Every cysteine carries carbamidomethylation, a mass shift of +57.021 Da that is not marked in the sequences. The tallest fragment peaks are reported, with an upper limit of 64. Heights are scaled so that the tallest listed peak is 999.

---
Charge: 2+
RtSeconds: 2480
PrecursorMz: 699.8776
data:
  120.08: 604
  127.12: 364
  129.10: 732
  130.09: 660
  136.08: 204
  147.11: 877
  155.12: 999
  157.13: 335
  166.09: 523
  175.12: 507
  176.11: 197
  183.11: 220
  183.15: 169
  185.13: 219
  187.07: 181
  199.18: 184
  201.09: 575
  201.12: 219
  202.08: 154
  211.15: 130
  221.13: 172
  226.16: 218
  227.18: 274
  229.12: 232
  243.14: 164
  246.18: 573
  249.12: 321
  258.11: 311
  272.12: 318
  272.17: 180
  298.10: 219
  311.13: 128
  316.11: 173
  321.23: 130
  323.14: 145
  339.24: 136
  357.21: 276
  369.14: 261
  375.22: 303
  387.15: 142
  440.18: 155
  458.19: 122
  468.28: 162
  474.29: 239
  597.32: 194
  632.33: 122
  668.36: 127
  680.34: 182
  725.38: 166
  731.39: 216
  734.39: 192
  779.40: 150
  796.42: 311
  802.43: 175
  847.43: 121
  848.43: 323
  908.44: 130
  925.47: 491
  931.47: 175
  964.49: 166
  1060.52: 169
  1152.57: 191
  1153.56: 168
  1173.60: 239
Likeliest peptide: [+26.0157]-KALEEAGAEVEVK (confidence 0.80)
Precursor neutral mass: 1397.741 Da
Assigned peaks: {"155.12": "b1", "147.11": "y1", "129.10": "y1-H2O", "130.09": "y1-NH3", "201.09": "EA internal", "246.18": "y2", "925.47": "b9", "127.12": "a1", "157.13": "AL-CO internal", "258.11": "EAG internal", "796.42": "b8", "375.22": "y3", "357.21": "y3-H2O", "1173.60": "y11", "474.29": "y4", "229.12": "EV internal", "201.12": "EV-CO internal", "185.13": "AL internal", "226.16": "b2", "731.39": "y7", "597.32": "b5", "931.47": "y9", "802.43": "y8", "1060.52": "y10", "1153.56": "b11", "725.38": "b7", "243.14": "LE internal", "468.28": "b4", "779.40": "b8-NH3", "387.15": "EEAG internal", "339.24": "b3", "908.44": "b9-NH3", "321.23": "b3-H2O", "668.36": "b6"}

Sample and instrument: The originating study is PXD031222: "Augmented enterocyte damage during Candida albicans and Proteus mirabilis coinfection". The study's record names Candida albicans and Proteus mirabilis HI4320. Experimental condition: strain: HI4320; medium: KBM cell culture medium; treatment: none (unconditioned medium); time: 5 h. Digestion protease: trypsin. Measurements were performed with Q Exactive HF as the instrument.